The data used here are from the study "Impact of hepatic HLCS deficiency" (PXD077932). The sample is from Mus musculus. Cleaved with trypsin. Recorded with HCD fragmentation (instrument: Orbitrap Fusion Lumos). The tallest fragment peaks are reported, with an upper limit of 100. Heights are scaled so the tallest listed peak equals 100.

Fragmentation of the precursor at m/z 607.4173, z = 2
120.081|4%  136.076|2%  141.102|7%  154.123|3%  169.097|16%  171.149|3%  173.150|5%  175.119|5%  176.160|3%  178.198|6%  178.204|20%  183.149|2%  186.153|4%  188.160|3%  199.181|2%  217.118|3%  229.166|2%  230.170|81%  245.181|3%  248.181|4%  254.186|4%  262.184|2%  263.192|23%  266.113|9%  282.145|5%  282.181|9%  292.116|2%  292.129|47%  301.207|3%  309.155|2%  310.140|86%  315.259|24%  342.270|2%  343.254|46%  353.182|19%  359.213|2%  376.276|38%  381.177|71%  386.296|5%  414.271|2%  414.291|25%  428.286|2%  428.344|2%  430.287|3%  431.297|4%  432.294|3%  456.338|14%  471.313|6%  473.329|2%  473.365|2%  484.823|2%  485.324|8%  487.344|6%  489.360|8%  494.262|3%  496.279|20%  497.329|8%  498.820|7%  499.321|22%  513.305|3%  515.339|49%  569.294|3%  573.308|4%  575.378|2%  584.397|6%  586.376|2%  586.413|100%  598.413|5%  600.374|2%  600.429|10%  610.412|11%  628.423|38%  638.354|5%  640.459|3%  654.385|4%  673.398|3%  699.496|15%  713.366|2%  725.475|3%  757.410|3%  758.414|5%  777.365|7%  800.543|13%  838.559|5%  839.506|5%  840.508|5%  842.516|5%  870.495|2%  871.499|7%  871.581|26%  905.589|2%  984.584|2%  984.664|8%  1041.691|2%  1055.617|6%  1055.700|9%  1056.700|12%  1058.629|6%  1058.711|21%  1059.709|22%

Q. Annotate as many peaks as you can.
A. whole tag = 230.17, a1 = 315.26, b1 = 343.25, y1 = 376.28, a2 = 386.30, b2 = 414.29, a3 = 487.34, y2 = 489.36, b3-H2O = 497.33, b3 = 515.34, y3 = 586.41, p-H2O^2 = 598.41, a4 = 600.43, b4-H2O = 610.41, b4 = 628.42, y4 = 699.50, b5 = 725.48, y5 = 800.54, b6 = 838.56, y6 = 871.58

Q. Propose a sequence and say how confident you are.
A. [TMT6plex]-LATLPLK[TMT6plex]
Confidence in the match: confident

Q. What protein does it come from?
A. Sodium-dependent glucose transporter 1A (Mfsd4b1, Q8VCV9), residues 406 to 412.